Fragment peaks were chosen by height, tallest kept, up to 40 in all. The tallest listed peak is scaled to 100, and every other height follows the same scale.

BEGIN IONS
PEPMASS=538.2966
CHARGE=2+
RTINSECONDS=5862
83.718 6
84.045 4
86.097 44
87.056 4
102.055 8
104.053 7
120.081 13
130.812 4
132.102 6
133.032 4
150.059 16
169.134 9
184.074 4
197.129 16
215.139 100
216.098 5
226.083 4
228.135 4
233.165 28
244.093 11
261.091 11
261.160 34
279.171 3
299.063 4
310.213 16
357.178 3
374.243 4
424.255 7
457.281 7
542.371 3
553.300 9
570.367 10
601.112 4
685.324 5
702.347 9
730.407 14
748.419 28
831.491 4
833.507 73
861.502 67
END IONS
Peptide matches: {"FLLPVINEM": "99%"}
Modified residues: none
Elemental formula: C51H82N10O13S
Monoisotopic mass: 1074.5784 Da
Intensity explained: 38%
Backbone bonds with an ion: 4 of 8
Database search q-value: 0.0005
Stretches of unproven order: F1-L2, P4-V5, I6-E8
Interpreted peaks: y1 = 150.059, y6 = 702.347, b2 = 261.160, b3 = 374.243, b5 = 570.367, y2-18 = 261.091, y6-17 = 685.324, a2 = 233.165, a5 = 542.371, int. LPV = 310.213, int. INE = 357.178, int. PVIN = 424.255, int. PVINE = 553.300, Imm-E-18 = 84.045, Imm-L/I = 86.097, Imm-N = 87.056, Imm-E = 102.055, Imm-M = 104.053, Imm-F = 120.081

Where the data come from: The sample originates from Homo sapiens. Experimental condition: material: lung tumor tissue; clinical group: non-small cell lung carcinoma; extract: MHC class I immunoprecipitation (W6/32), eluted peptides. These peptides were analyzed without prior protease digestion. MS used: orbitrap.